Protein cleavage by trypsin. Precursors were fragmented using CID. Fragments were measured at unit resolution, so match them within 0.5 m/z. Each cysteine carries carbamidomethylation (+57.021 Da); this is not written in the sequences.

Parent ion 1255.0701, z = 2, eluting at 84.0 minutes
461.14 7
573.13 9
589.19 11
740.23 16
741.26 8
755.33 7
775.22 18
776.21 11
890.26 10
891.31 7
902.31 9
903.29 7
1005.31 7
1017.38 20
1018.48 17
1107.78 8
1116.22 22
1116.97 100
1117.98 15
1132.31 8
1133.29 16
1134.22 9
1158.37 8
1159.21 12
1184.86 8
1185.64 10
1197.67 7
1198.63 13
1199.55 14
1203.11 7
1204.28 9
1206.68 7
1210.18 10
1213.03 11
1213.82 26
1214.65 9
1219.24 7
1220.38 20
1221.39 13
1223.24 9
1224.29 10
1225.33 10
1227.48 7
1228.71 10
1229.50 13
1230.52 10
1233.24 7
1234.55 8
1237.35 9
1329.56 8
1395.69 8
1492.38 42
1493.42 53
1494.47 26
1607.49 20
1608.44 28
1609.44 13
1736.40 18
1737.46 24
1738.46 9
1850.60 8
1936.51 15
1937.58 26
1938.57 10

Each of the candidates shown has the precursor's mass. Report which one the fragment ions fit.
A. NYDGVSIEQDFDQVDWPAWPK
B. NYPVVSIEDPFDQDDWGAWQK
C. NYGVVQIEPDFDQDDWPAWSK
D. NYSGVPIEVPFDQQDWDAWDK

Which one? B, NYPVVSIEDPFDQDDWGAWQK.

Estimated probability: 99%
Peaks accounted for: 461.14: y3 | 589.19: y5 | 775.22: y6 | 890.26: y7 | 1005.31: y8 | 1133.29: y9 | 1492.38: y12 | 1607.49: y13 | 1736.40: y14 | 1936.51: y16 | 1116.97: y19(2+) | 1197.67: y20(2+) | 573.13: b5 | 902.31: b8 | 1017.38: b9 | 755.33: b7-H2O | 776.21: y6 isotope | 891.31: y7 isotope | 1134.22: y9 isotope | 1737.46: y14 isotope